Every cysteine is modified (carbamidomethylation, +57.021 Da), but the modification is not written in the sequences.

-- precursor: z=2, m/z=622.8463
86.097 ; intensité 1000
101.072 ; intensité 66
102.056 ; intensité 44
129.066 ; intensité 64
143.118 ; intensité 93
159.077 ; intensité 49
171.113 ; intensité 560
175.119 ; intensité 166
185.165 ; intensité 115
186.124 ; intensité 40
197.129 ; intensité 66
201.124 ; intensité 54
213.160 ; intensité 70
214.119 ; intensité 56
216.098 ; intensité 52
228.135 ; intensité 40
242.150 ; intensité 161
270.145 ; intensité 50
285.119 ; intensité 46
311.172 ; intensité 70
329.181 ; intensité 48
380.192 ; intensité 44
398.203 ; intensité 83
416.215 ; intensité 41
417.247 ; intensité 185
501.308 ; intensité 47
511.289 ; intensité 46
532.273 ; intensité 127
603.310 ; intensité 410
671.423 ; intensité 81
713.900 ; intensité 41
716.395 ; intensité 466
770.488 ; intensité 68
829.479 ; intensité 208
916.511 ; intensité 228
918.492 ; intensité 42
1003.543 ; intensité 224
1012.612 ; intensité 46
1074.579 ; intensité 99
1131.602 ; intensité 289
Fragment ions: imm. L/I at 86.097, b2 at 171.113, y6 at 716.395, y5 at 603.310, y11 at 1131.602, y8 at 916.511, y9 at 1003.543, y7 at 829.479, y3 at 417.247, y1 at 175.119, b3 at 242.150, y4 at 532.273, y10 at 1074.579, a2 at 143.118, b5-18 at 398.203, b4-18 at 311.172, int GA-28 at 101.072, int GA at 129.066, int SL at 201.124, int GAS at 216.098, int AS at 159.077, b4 at 329.181, b6-18 at 511.289, imm. E at 102.056, b5 at 416.215
Sequences that fit:
1. IGASSLLADIER (99%)
Mods: none
Chemical formula: C53H93N15O19
Calculated mass: 1243.6772 Da
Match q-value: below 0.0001
Precursor neutral mass: 1243.678 Da
Order taken from the database: I10-E11

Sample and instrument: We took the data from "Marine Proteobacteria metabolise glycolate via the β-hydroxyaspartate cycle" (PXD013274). The biological source of the sample is Paracoccus denitrificans PD1222. Sample conditions: strain: PD1222; material: cells; time: mid-exponential phase; extract: SDS lysate, tryptic peptides (SP3). Peptides were produced with trypsin as the protease. Mass spectrometer: Q Exactive.